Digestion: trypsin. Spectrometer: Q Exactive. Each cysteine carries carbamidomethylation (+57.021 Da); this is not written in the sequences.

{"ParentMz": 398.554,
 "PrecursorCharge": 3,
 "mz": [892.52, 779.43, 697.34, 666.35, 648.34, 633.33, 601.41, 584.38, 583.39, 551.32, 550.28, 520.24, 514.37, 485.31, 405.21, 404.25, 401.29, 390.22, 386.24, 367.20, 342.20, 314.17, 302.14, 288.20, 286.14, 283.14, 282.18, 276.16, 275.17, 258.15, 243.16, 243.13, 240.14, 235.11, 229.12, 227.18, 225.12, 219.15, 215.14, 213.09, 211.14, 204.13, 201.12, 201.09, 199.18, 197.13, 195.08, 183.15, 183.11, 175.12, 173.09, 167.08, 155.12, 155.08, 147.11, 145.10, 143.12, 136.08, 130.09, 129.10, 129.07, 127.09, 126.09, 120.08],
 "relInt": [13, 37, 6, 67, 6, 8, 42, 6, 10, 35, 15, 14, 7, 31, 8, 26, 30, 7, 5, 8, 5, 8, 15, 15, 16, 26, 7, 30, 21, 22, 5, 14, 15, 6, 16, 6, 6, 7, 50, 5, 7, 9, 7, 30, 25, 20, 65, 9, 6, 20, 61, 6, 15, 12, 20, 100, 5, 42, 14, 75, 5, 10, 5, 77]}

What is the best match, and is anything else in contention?
TAELIDFKEK
Est. probability: 0.99
Also possible: none in contention

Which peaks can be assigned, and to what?
| m/z | ion |
|---|---|
| 145.10 | a_2 |
| 120.08 | imm F |
| 129.10 | y_1-H2O |
| 666.35 | y_5 |
| 173.09 | b_2 |
| 215.14 | internal-EL-CO |
| 779.43 | y_6 |
| 551.32 | y_4 |
| 201.09 | internal-AE |
| 276.16 | y_4++ |
| 404.25 | y_3 |
| 199.18 | internal-LI-CO |
| 258.15 | y_2-H2O |
| 147.11 | y_1 |
| 229.12 | internal-ID |
| 302.14 | b_3 |
| 520.24 | internal-DFKE |
| 243.13 | internal-EL |
| 130.09 | y_1-NH3 |
| 892.52 | y_7 |
| 155.08 | b_2-H2O |
| 314.17 | internal-AEL |
| 405.21 | internal-FKE |
| 390.22 | y_6++ |
| 201.12 | internal-ID-CO |
| 648.34 | y_5-H2O |
| 227.18 | internal-LI |
| 225.12 | internal-EL-H2O |
| 342.20 | internal-LID |
| 386.24 | y_3-H2O |

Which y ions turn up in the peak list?
y1, y3, y4, y5, y6 and y7.

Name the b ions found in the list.
b2 and b3.

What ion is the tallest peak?
The signal at m/z 145.10 corresponds to a_2, namely the first 2 residues (TA), charge 1+, minus CO.

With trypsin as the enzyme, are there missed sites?
No cut occurred after K8, so the count is 1.